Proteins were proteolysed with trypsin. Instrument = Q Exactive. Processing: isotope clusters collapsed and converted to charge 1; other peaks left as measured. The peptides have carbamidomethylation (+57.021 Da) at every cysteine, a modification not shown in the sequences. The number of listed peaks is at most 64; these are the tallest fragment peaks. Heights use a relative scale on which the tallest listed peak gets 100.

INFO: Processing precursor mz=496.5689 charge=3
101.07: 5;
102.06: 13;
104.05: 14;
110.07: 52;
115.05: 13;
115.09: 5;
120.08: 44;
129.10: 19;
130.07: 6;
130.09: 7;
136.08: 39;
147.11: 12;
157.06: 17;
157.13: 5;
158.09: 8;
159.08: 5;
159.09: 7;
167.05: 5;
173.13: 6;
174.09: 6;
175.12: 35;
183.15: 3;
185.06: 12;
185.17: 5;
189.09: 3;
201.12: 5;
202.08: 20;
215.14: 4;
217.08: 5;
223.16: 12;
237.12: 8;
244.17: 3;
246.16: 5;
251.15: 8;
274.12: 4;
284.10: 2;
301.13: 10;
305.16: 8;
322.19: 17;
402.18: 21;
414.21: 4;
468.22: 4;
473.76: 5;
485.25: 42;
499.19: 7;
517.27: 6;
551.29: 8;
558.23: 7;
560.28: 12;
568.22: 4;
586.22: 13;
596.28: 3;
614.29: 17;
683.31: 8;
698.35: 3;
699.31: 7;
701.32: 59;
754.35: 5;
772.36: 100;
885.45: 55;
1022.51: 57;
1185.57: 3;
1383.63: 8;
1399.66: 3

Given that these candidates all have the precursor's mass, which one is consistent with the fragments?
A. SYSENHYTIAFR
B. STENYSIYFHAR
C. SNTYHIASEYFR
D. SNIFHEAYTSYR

C

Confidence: confident
Peak labels: immonium E (102.06), immonium H (110.07), immonium F (120.08), immonium Y (136.08), y1-NH3 (158.09), AS internal (159.08), a2 (174.09), y1 (175.12), b2-NH3 (185.06), SE-CO internal (189.09), b2 (202.08), SE internal (217.08), HI-CO internal (223.16), HI internal (251.15), YH internal (301.13), y2-NH3 (305.16), y2 (322.19), TYH internal (402.18), YHI internal (414.21), y3-NH3 (468.22), y3 (485.25), b5-NH3 (586.22), y4-H2O (596.28), y4 (614.29), y5-H2O (683.31), b6-NH3 (699.31), y5 (701.32), y6-H2O (754.35), y6 (772.36), y7 (885.45), y8 (1022.51), y9 (1185.57), y11-NH3 (1383.63)